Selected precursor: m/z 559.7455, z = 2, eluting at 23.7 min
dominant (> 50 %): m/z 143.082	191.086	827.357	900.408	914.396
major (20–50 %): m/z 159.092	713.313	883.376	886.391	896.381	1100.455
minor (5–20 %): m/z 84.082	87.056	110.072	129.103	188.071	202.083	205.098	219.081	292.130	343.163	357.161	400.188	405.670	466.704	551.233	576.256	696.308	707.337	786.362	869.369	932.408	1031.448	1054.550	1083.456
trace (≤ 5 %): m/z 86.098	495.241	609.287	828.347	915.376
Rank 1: SMNSRHNSW
P(correct): 99%
Close rivals: none in contention
Formula: C45H67N17O15S
Mass error: +3.7 ppm
Matched intensity: 72%
Cleavages seen: 7 of 8
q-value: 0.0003
Protein match: Ankyrin repeat and BTB/POZ domain-containing protein 2 (ABTB2, Q8N961)
Residues: 60-68
Species: Homo sapiens
Measured neutral mass: 1117.476 Da
Annotated peaks: 900.41 (y7); 827.36 (b7); 914.40 (b8); 191.09 (a2); 713.31 (b6); 883.38 (y7-NH3); 159.09 (immonium W); 886.39 (a8); 896.38 (b8-H2O); 576.26 (b5); 786.36 (y6); 551.23 (precursor-NH3^2+); 292.13 (y2); 219.08 (b2); 87.06 (immonium N); 205.10 (y1); 1031.45 (y8); 110.07 (immonium H); 202.08 (internal NS); 405.67 (b7-NH3^2+); 357.16 (b6^2+); 495.24 (internal NSRH)

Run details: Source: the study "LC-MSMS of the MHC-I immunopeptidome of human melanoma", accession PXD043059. The sample derives from Homo sapiens. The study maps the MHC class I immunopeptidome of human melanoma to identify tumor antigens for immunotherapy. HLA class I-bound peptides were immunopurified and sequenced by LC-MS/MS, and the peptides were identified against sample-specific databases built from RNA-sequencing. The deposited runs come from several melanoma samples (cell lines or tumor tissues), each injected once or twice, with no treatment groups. Sample conditions: extract: MHC class I immunoprecipitated peptides. Enzyme: none (no digestion step). Data were collected on orbitrap.